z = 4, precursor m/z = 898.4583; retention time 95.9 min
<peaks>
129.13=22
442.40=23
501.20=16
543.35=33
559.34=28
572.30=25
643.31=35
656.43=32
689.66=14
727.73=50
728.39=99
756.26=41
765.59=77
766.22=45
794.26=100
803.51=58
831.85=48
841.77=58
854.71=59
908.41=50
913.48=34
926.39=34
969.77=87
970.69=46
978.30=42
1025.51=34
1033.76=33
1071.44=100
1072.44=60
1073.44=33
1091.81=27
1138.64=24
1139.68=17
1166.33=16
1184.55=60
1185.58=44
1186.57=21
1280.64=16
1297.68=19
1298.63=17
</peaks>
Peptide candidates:
#1 LDGGRQQWRPVLMAVTEKDLLLYDCMPWTR (0.90)
Bond coverage: 8 of 29
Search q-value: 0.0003
Source protein: Beta-2-syntrophin (Sntb2, Q61235)
Residues: 318-347
Fragment annotation:
| m/z | ion |
|---|---|
| 559.34 | y4 |
| 689.66 | b18 3+ |
| 765.59 | b20 3+ |
| 803.51 | b21 3+ |
| 854.71 | b15 2+ |
| 908.41 | y7 |
| 969.77 | b17 2+ |
| 1033.76 | b18 2+ |
| 1071.44 | y8 |
| 1072.44 | y8 isotope |
| 1138.64 | b20-H2O 2+ |
| 1184.55 | y9 |
| 1185.58 | y9 isotope |
| 1280.64 | y10-NH3 |
| 1297.68 | y10 |
| 1298.63 | y10 isotope |

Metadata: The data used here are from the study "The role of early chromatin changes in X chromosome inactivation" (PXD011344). The sample is from Mus musculus. Sample conditions: strain: TX1072 female embryonic stem cell line or derived clone; material: embryonic stem cell nuclear extract; extract: anti-FLAG immunoprecipitation, on-bead digest. Digestion: trypsin. Mass spectrometer: Orbitrap Fusion. Fragmentation method: HCD. The fragment scans are low resolution (about ±0.5 m/z).